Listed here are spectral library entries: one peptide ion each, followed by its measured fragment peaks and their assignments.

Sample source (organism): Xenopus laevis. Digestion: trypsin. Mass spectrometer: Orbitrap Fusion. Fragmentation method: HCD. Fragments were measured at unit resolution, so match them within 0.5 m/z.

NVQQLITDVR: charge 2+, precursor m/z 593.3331
129.14 49
130.14 19
136.05 66
175.08 25 y1
186.13 100 a2
187.08 20
214.15 18 b2
240.14 16
244.19 19
274.12 78 y2
285.06 22
299.08 18
342.15 16 b3
353.09 14
354.14 14
355.00 62
356.17 15
366.27 18
470.18 15 b4
478.03 44
478.95 13
480.27 13
490.26 42 y4
491.17 14 y4 isotope
566.15 20
570.40 11
575.16 18
584.32 18 prec-H2O++
585.37 11
603.27 45 y5
604.28 24 y5 isotope
681.20 11
682.27 10
692.48 9
697.33 11
703.46 13
715.23 9
716.39 50 y6
717.44 27 y6 isotope
732.28 9
767.27 10
804.50 8
805.56 9
808.58 9
827.42 11 y7-NH3
844.40 57 y7
845.42 26 y7 isotope
924.40 7
938.27 7
955.64 12
956.57 18
972.51 47 y8
973.49 38 y8 isotope
1006.21 4
1012.46 5
1065.53 4
1080.61 4
1081.53 6
1082.50 5
1114.64 3
1116.06 4
1147.51 3
1161.27 4
1170.48 3
Confidence in the match: 0.99

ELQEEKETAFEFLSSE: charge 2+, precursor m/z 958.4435
120.17 51 immonium F
129.08 41
136.05 19
147.06 24
148.02 65 y1
175.15 33
215.18 34 a2
217.08 32 y2-H2O
235.06 100 y2
258.07 27
277.03 62
286.06 29
304.01 27 y3-H2O
322.07 45 y3
330.20 17
348.16 33
353.10 45 b3-H2O
371.09 23 b3
424.11 26
435.17 15 y4
482.14 22 b4-H2O
500.10 23 b4
511.90 15
546.36 18
577.16 19
582.14 26 y5
594.42 17
603.44 30 b10++
629.30 23 b5
654.26 16
658.81 19
667.86 61 b11++
688.28 21
706.22 34
707.21 18
741.51 23 b12++
835.30 22
868.32 19 b7-H2O
879.29 15
886.29 24 b7
964.40 24
966.37 20
987.35 23 b8
988.38 16 b8 isotope
1040.47 34 b9-H2O
1041.29 28 b9-H2O isotope
1058.40 42 b9
1059.40 23 b9 isotope
1092.31 17
1126.49 16
1187.56 23 b10-H2O
1188.53 21
1205.51 25 b10
1206.54 32
1222.55 14
1316.53 24 b11-H2O
1317.60 20 b11-H2O isotope
1318.59 18
1334.48 51 b11
1335.45 57
1336.44 26
1463.69 15 b12-H2O
1481.66 20 b12
1482.55 26
Confidence in the match: 0.99

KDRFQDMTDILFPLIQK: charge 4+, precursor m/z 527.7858
120.16 18
129.09 25
130.14 18
136.01 19
145.03 19
183.08 15
201.06 13 b3++
211.13 24
249.15 12
258.11 21 y2-NH3
275.01 16 y2
278.42 9
300.00 17
357.80 17
373.84 10
387.22 13
388.18 14 y3
391.45 15
440.31 12
443.17 9
452.12 24
461.35 16 b7++
473.59 10
475.20 9
560.27 21 b9-H2O++
569.36 100 b9++
570.17 20
598.34 59 y5
603.40 13
604.26 13
607.95 12
611.90 19
625.57 26 b10++
626.35 21
717.23 10 y12++
745.32 14 y6
746.50 13
790.30 12 b6
791.20 8 b6 isotope
796.93 9
803.61 4
812.33 7
832.39 5
836.39 5
845.47 4
870.43 7
903.36 7 b7-H2O
917.26 3 b15++
931.18 3
943.38 8
993.27 7
1008.45 4
1009.32 7
1083.42 3
1091.35 3
1121.42 3
1137.41 17 b9
1138.37 15 b9 isotope
1139.35 7
1170.46 3
1171.35 4
1233.55 4 b10-NH3
1250.39 4 b10
1252.57 5
Confidence in the match: 0.99